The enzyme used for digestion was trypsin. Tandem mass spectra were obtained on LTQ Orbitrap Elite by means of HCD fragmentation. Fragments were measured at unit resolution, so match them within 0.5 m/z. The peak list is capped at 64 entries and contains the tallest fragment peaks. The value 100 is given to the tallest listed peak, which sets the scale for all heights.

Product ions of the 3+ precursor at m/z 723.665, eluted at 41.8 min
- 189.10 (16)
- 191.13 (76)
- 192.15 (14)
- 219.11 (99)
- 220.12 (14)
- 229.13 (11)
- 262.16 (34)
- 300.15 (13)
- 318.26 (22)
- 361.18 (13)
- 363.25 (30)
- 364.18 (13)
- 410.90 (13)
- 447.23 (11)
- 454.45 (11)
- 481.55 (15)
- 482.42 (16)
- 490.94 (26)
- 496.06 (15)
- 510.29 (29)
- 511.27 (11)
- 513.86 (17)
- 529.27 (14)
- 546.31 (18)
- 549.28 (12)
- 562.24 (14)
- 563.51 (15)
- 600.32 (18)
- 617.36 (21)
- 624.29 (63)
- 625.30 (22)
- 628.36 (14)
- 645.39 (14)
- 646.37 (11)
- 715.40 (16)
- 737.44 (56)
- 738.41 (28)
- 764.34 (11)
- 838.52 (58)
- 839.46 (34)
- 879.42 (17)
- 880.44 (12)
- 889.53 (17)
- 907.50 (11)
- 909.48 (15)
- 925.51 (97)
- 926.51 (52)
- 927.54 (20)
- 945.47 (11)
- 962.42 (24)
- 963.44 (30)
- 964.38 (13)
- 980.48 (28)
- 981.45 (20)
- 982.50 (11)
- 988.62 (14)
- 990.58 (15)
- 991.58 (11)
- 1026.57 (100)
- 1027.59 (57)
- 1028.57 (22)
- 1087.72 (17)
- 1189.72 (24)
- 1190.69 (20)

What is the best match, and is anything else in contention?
{"AFVNNAM(+15.99)DTYTSTLNFTDK": "99%"}

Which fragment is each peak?
191.13 = a2 | 219.11 = b2 | 262.16 = y2 | 318.26 = b3 | 363.25 = y3 | 490.94 = b9 2+ | 510.29 = y4 | 511.27 = y4 M+1 | 513.86 = y9 2+ | 529.27 = b5-NH3 | 546.31 = b5 | 563.51 = b10-H2O 2+ | 600.32 = b6-NH3 | 617.36 = b6 | 624.29 = y5 | 625.30 = y5 M+1 | 737.44 = y6 | 738.41 = y6 M+1 | 764.34 = b7 | 838.52 = y7 | 839.46 = y7 M+1 | 879.42 = b8 | 880.44 = b8 M+1 | 907.50 = y8-H2O | 925.51 = y8 | 945.47 = b17-H2O 2+ | 962.42 = b9-H2O | 980.48 = b9 | 981.45 = b9 M+1 | 1026.57 = y9 | 1027.59 = y9 M+1 | 1189.72 = y10 | 1190.69 = y10 M+1

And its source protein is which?
SLH domain-containing protein (Ccel_3398, B8I1Q1, Ruminiclostridium cellulolyticum), residues 628 to 646.

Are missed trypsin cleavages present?
No missed cleavages.

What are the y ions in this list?
y2, y3, y4, y5, y6, y7, y8, y9 and y10.